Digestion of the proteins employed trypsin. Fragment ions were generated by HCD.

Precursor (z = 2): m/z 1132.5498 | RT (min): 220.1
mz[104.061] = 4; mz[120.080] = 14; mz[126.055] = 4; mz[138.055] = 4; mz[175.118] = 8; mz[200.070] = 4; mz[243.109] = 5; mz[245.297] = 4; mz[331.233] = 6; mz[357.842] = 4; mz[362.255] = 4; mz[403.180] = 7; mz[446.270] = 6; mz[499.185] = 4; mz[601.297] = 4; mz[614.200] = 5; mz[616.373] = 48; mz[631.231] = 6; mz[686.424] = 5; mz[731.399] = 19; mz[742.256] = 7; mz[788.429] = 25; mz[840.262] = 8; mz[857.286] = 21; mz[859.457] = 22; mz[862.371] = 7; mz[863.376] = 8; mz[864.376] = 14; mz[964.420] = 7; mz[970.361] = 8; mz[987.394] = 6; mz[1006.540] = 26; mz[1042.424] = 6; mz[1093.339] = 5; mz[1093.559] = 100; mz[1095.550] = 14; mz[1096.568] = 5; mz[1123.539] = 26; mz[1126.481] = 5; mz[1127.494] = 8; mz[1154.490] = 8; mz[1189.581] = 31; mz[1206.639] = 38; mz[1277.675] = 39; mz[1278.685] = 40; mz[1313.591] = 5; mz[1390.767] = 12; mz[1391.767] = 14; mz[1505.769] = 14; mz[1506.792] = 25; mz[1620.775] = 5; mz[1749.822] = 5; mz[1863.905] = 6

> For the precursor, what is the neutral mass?
(m/z − 1.00728) × 2 = 2263.085 Da.

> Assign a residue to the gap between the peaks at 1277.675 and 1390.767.
The gap equals 113.092 and corresponds to leucine or isoleucine (L/I), which has a residue mass of 113.084.

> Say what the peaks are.
175.118 = y1 +R; 446.270 = y4 +SAL; 616.373 = y6 +GL; 731.399 = y7 +N[Deamidated]; 859.457 = y9 +AG; 1093.559 = y11 +SF; 1206.639 = y12 +I; 1277.675 = y13 +A; 1390.767 = y14 +L; 631.231 = b6; 987.394 = b9 +QDL; 614.200 = b6-NH3; 742.256 = b7-NH3; 857.286 = b8-NH3; 970.361 = b9-NH3; 1154.490 = b11-NH3; 1123.539 = precursor-H2O 2+; 243.109 = internal NQ; 120.080 = imm F; 1278.685 = y13 isotope; 1391.767 = y14 isotope

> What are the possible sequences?
QSGEDNQDLAISFAGN[Deamidated]GLSALR
ID confidence: 0.99